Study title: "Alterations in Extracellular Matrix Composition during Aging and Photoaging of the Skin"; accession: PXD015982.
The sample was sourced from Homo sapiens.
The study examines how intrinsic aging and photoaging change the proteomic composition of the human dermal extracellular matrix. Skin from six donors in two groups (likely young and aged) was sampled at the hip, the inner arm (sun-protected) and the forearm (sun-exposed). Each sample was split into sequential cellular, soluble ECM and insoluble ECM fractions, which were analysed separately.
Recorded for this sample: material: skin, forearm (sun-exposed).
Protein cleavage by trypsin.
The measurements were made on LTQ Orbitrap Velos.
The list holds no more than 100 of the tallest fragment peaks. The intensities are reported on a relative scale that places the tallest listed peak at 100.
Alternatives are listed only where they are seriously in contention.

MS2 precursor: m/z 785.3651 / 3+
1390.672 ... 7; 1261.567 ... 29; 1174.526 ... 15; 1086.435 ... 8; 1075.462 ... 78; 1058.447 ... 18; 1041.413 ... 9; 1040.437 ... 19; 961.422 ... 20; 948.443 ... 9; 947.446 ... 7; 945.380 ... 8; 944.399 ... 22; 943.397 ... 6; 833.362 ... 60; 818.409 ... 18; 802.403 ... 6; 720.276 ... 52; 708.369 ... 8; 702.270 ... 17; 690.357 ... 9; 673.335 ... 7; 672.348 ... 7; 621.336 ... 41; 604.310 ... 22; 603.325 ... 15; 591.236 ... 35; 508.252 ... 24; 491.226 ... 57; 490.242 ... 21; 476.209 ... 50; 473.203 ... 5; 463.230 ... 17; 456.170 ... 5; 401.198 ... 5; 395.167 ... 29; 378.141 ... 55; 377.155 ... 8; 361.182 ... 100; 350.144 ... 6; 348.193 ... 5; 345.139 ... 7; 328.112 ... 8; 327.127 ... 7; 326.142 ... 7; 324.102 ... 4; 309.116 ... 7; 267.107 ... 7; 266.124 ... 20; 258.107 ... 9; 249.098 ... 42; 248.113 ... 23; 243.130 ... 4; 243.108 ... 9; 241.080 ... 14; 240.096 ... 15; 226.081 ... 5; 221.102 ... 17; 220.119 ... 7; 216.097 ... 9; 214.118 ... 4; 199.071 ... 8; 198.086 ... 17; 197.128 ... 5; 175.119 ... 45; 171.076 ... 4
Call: QHELLSQEQSVNQLEDDGER
Probability: 99%
Runners-up: none
Precursor mass error: -2.0 ppm
Backbone bonds with an ion: 15 of 19
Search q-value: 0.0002
Protein match: Envoplakin (EVPL, Q92817)
Residues: 273-292
Stretches of unproven order: Q1-H2, Q7-Q9, G18-E19
Assignments:
175.119: y1
198.086: b3^2
214.118: internal-VN
216.097: internal-SQ
240.096: internal-QE-H2O
243.108: internal-NQ
248.113: b2-H2O
249.098: b2-NH3
258.107: internal-QE
266.124: b2
267.107: internal-HE
327.127: internal-SQE-H2O
345.139: internal-SQE
361.182: y3
377.155: b3-H2O
378.141: b3-NH3
395.167: b3
476.209: y4
490.242: b4-H2O
491.226: b4-NH3
508.252: b4
591.236: y5
603.325: b5-H2O
604.310: b5-NH3
621.336: b5
690.357: b6-H2O
702.270: y6-H2O
708.369: b6
720.276: y6
818.409: b7-H2O
833.362: y7
943.397: y8-H2O
944.399: y8-NH3
947.446: b8-H2O
948.443: b8-NH3
961.422: y8
1058.447: y9-NH3
1075.462: y9
1174.526: y10
1261.567: y11